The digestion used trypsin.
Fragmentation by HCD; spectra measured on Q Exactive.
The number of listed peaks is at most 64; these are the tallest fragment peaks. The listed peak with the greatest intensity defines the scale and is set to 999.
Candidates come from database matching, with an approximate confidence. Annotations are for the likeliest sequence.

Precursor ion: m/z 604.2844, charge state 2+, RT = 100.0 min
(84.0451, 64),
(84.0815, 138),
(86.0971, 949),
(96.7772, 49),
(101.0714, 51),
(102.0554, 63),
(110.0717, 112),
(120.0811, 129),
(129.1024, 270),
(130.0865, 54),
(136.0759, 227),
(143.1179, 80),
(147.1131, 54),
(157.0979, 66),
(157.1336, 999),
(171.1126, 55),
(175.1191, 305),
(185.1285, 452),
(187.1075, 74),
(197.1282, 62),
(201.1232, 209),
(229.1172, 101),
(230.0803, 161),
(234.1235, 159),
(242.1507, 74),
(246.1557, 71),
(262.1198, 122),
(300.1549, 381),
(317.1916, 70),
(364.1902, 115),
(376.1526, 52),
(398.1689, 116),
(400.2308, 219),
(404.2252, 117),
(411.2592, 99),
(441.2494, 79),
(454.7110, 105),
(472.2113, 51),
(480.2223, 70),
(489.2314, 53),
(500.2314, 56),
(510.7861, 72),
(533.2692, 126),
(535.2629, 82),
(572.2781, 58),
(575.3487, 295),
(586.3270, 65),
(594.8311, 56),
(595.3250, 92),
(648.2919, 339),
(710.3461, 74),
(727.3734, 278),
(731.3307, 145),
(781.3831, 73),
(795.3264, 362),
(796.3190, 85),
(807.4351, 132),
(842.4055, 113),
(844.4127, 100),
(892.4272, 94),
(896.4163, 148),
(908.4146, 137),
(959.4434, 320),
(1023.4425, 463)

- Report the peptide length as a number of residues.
  11 residues long.

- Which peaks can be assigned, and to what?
  84.0451 -> imm(E-H2O), 86.0971 -> imm(L/I), 102.0554 -> imm(E), 157.1336 -> a_2, 175.1191 -> y_1, 185.1285 -> b_2, 201.1232 -> internal-ID-CO, 229.1172 -> internal-ID, 246.1557 -> y_2, 300.1549 -> b_3, 317.1916 -> y_3, 376.1526 -> internal-DLM[Oxidation], 398.1689 -> y_7++, 404.2252 -> y_4, 454.7110 -> y_8++, 533.2692 -> y_5, 648.2919 -> y_6, 731.3307 -> y_7-CH4SO, 795.3264 -> y_7, 844.4127 -> y_8-CH4SO, 908.4146 -> y_8, 959.4434 -> y_9-CH4SO, 1023.4425 -> y_9

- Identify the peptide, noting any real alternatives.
  1. AIDLM[Oxidation]DESAAR	99%

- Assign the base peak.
  The m/z 157.1336 peak is a_2, meaning the first 2 residues (AI), charge 1+, minus CO.

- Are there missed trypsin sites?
  No, none.